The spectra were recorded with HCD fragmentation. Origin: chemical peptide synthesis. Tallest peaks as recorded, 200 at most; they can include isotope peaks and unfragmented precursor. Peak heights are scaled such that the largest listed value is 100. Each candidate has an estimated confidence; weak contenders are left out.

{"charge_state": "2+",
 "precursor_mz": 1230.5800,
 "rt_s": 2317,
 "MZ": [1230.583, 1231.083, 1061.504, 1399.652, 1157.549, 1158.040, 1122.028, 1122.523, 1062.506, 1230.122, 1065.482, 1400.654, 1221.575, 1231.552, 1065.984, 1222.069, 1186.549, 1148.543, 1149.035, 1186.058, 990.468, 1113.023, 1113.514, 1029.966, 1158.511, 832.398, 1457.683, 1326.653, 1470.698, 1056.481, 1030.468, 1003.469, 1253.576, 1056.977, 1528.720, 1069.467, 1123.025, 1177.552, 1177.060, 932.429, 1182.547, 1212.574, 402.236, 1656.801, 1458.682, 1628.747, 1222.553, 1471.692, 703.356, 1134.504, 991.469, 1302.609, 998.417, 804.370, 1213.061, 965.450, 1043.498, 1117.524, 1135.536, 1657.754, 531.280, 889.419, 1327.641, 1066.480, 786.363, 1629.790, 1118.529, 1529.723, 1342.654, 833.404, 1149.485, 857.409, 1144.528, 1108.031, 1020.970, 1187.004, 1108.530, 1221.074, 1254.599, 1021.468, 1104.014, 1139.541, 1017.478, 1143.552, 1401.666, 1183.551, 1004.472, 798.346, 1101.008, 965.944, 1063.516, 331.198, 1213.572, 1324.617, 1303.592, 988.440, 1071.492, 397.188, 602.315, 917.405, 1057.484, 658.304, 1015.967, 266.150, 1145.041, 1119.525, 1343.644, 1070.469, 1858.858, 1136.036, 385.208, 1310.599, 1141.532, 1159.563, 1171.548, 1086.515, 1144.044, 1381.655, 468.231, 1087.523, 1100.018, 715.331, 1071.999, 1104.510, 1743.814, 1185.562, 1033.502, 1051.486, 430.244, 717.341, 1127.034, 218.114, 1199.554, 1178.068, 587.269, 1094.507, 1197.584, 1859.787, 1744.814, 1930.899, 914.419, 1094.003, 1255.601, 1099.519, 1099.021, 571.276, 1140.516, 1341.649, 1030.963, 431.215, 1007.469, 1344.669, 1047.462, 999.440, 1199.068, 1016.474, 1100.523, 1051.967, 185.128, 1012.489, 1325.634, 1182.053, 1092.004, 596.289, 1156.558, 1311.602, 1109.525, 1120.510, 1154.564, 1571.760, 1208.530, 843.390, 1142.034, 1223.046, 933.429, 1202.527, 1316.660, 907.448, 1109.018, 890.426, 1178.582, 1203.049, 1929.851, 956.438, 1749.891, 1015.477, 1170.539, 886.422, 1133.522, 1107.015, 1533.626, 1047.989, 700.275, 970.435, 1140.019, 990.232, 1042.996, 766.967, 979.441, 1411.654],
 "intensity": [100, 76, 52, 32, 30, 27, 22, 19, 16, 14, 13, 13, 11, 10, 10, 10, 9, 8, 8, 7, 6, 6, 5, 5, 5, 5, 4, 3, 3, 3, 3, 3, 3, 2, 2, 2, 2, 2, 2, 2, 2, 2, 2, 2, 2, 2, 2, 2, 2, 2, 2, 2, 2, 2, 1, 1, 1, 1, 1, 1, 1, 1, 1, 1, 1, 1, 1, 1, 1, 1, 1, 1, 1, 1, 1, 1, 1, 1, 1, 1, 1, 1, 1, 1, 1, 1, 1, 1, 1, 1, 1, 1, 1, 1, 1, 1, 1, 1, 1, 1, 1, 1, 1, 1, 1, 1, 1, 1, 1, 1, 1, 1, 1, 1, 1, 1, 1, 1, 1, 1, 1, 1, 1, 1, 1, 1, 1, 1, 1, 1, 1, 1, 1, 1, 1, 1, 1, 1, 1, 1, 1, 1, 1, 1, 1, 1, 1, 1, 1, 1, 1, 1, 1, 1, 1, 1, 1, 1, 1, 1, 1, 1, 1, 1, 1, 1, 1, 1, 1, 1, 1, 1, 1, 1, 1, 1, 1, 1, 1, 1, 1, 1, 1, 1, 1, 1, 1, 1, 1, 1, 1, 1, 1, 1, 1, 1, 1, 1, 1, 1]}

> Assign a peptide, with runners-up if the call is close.
ATTRC[Carbamidomethyl]LEGTAPPAMAQSDAEALAGA
Reliability: confident, 99%

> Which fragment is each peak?
218.114 → y_3
331.198 → y_4
402.236 → y_5
531.280 → y_6
602.315 → y_7
717.341 → y_8
804.370 → y_9
932.429 → y_10
1003.469 → y_11
1134.504 → y_12
1302.609 → y_14
1399.652 → y_15
1470.698 → y_16
1571.760 → y_17
1628.747 → y_18
1094.003 → y_22(2+)
1144.528 → y_23(2+)
430.244 → b_4
703.356 → b_6
832.398 → b_7
889.419 → b_8
990.468 → b_9
1061.504 → b_10
1326.653 → b_13
1457.683 → b_14
1528.720 → b_15
1656.801 → b_16
1743.814 → b_17
1858.858 → b_18
1929.851 → b_19
965.450 → b_19(2+)
1029.966 → b_20(2+)
1065.482 → b_21(2+)
1122.028 → b_22(2+)
1157.549 → b_23(2+)
1186.058 → b_24(2+)
786.363 → y_9-H2O
914.419 → y_10-H2O
1381.655 → y_15-H2O
1135.536 → y_23-H2O(2+)
1043.498 → b_10-H2O
1141.532 → b_11-NH3
956.438 → b_19-H2O(2+)
1020.970 → b_20-H2O(2+)
1056.481 → b_21-H2O(2+)
1113.023 → b_22-H2O(2+)
1148.543 → b_23-H2O(2+)
1177.060 → b_24-H2O(2+)
1221.575 → parent-H2O(2+)
1230.583 → parent(2+)
185.128 → internal AL
266.150 → internal APP
385.208 → internal AEAL
397.188 → internal PPAM
468.231 → internal PPAMA
596.289 → internal PPAMAQ
833.404 → b_7+i
890.426 → b_8+i
933.429 → y_10+i
965.944 → b_19(2+)+i
991.469 → b_9+i
1004.472 → y_11+i
1021.468 → b_20-H2O(2+)+i
1030.468 → b_20(2+)+i
1030.963 → b_20(2+)+2i
1056.977 → b_21-H2O(2+)+i
1057.484 → b_21-H2O(2+)+2i
1062.506 → b_10+i
1063.516 → b_10+2i
1065.984 → b_21(2+)+i
1066.480 → b_21(2+)+2i
1094.507 → y_22(2+)+i
1122.523 → b_22(2+)+i
1123.025 → b_22(2+)+2i
1136.036 → y_23-H2O(2+)+i
1177.552 → b_24-H2O(2+)+i
1222.069 → parent-H2O(2+)+i
1231.083 → parent(2+)+i
1400.654 → y_15+i
1401.666 → y_15+2i
1458.682 → b_14+i
1471.692 → y_16+i
1529.723 → b_15+i
1744.814 → b_17+i